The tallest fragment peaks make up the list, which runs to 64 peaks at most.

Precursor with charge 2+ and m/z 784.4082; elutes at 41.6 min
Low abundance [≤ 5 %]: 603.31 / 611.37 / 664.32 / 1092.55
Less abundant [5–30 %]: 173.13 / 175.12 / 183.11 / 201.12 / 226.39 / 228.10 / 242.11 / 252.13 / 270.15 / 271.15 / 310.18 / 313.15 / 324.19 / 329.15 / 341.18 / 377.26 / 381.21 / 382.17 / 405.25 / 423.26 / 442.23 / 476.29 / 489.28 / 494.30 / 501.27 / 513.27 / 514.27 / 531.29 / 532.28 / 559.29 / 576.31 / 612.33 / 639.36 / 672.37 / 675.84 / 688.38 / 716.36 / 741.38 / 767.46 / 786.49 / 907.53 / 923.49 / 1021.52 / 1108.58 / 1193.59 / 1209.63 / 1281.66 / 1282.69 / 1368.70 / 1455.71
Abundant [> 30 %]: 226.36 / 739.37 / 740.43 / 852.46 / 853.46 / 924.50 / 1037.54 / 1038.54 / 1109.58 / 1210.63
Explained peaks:
| m/z | ion |
|---|---|
| 175.12 | y1 +R |
| 489.28 | y4 +SNL |
| 576.31 | y5 +S |
| 739.37 | y6 +Y |
| 852.46 | y7 +L |
| 923.49 | y8 +A |
| 1037.54 | y9 +N |
| 1108.58 | y10 +A |
| 1209.63 | y11 +T |
| 201.12 | b2 +LS |
| 716.36 | b8 |
| 559.29 | y5-17 |
| 675.84 | y13-17^2 |
| 183.11 | b2-18 |
| 270.15 | b3-18 |
| 341.18 | b4-18 |
| 442.23 | b5-18 |
| 513.27 | b6-18 |
| 173.13 | a2 |
Candidate: LSSATANALYSSNLR
Estimated confidence: 99%
Elemental formula: C66H110N20O24 | Precursor mass error: +1.1 ppm | From protein: Protein FAM83H (FAM83H, Q6ZRV2) | Residues: 1023-1037 | Order taken from the database: L1-S2, S3-A4, S12-L14

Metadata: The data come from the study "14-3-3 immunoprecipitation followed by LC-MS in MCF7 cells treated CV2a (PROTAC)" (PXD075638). The sample derives from Homo sapiens. The sample: strain: MCF7; material: cells; extract: pan-14-3-3 immunoprecipitation. Proteins were digested with trypsin. The instrument was Orbitrap Exploris 480, and the fragmentation method was HCD.